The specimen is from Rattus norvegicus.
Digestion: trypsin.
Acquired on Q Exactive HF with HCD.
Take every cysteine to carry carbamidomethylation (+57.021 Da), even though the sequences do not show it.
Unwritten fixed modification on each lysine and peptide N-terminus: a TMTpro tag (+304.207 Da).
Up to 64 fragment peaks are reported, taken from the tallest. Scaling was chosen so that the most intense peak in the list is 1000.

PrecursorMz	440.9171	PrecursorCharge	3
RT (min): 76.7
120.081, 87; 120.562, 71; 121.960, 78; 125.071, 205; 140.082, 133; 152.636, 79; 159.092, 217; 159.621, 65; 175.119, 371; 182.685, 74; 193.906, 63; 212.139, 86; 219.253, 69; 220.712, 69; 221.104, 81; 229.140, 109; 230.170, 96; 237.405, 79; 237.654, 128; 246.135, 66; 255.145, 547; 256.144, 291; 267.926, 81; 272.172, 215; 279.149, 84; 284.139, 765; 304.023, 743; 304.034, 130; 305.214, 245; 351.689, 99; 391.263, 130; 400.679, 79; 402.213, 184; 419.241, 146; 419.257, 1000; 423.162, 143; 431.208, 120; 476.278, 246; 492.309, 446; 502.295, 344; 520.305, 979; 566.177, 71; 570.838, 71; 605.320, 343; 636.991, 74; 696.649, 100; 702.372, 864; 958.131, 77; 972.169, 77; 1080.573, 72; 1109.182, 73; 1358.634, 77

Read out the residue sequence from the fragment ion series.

Charge 3+ and m/z 440.9171 put the neutral mass of the precursor at 1319.729 Da.

The y-ion series, read from the C-terminus, with a start of 19.018 (water plus a proton):
y1 175.119: +156.101 = R
y2 272.172: +97.053 = P
y3 419.241: +147.069 = F
y4 605.320: +186.079 = W
y5 702.372: +97.052 = P
Whole peptide (MH+) minus the last y ion: 618.36 = a gap that may be Q + W, after taking off the terminal +304.21 (this step gives no order)

b fragments, read from the N-terminus, starting with one proton (1.007):
b1 419.257: +418.250 = N with the terminal +304.21
b2 520.305: +101.048 = T

From b 520.305, y 702.372 and the neutral mass: 99.07 = V

Matched to NTVPWFPR, 1319.731 Da calc.

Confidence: 99%
Assigned peaks: 120.08 -> imm(F), 159.09 -> imm(W), 175.12 -> y1, 255.15 -> y2-NH3, 256.14 -> PW-CO internal, 272.17 -> y2, 284.14 -> PW internal, 305.21 -> tag ion, 351.69 -> y5²⁺, 391.26 -> a1, 402.21 -> y3-NH3, 419.24 -> y3, 419.26 -> b1, 431.21 -> PWF internal, 492.31 -> a2, 502.30 -> b2-H2O, 520.31 -> b2, 605.32 -> y4, 702.37 -> y5